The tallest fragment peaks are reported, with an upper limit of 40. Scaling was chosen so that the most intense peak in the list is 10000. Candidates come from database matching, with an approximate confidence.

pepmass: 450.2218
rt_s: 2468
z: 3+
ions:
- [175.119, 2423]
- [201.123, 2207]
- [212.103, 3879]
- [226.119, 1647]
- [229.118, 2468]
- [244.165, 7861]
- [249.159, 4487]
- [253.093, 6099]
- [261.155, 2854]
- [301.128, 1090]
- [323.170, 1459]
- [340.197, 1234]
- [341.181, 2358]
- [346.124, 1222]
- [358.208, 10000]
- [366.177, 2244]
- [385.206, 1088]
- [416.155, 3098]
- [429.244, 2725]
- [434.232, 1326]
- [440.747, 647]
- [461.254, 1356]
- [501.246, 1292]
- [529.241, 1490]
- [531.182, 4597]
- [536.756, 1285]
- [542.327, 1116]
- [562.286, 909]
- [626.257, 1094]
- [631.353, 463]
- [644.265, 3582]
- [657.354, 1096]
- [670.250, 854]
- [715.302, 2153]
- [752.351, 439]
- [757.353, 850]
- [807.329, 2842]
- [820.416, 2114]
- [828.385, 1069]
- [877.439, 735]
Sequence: YIDHYDIAPNK [almost certain]
Mods: none | Formula: C62H89N15O19 | Cleavages seen: 7 of 10 | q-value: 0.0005 | Observed mass: 1347.644 Da | Order taken from the database: Y1-I2, D3-H4, N10-K11
Fragment annotation:
| m/z | ion |
|---|---|
| 249.159 | a2 |
| 261.155 | y2 |
| 340.197 | y3-H2O |
| 341.181 | y3-NH3 |
| 358.208 | y3 |
| 366.177 | internal IDH |
| 416.155 | internal DHY |
| 429.244 | y4 |
| 501.246 | a4 |
| 529.241 | b4 |
| 531.182 | internal DHYD |
| 536.756 | y9^2 |
| 542.327 | y5 |
| 657.354 | y6 |
| 807.329 | b6 |
| 820.416 | y7 |

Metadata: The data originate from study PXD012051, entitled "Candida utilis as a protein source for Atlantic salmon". The biological material was derived from Salmo salar. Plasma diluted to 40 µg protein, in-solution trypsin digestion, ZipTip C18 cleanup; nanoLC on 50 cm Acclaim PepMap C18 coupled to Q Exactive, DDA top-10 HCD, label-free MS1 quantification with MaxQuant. Sample details: material: blood plasma. The peptides result from digestion with trypsin. Note that the instrument was Q Exactive.